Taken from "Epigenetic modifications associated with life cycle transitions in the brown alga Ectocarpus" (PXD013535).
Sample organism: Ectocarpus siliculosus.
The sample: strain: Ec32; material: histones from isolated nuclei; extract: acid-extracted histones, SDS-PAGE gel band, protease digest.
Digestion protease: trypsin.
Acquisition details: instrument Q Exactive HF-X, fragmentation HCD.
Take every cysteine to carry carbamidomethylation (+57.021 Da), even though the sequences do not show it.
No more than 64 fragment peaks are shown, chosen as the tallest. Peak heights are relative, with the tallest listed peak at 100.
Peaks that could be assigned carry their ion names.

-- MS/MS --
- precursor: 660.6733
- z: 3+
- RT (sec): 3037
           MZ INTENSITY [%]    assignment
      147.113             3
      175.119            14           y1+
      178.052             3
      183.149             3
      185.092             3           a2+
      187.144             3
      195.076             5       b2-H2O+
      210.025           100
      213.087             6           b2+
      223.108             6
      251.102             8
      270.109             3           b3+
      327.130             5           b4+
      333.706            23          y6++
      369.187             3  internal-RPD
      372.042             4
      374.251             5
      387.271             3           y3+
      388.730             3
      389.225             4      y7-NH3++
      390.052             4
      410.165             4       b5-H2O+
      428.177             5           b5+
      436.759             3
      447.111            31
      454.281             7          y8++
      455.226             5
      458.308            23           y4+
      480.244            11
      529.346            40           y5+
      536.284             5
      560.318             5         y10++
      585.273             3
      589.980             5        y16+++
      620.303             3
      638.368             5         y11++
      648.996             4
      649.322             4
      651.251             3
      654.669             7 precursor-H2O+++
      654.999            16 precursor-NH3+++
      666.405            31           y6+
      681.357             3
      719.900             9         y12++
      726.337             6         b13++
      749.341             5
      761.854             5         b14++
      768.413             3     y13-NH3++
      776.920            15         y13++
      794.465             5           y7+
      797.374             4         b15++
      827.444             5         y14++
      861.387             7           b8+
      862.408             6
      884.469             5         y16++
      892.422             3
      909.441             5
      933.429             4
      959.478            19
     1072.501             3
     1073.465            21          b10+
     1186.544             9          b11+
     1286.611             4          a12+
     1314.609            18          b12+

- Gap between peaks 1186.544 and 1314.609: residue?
  The residue mass of glutamine (Q) is 128.059, which matches the gap of 128.065.

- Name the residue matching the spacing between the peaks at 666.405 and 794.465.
  The observed gap, 128.060, agrees with the residue mass of glutamine (Q), 128.059.

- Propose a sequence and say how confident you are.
  [-17.0265]-QTGGTNYRPDLQHAALVR 0.99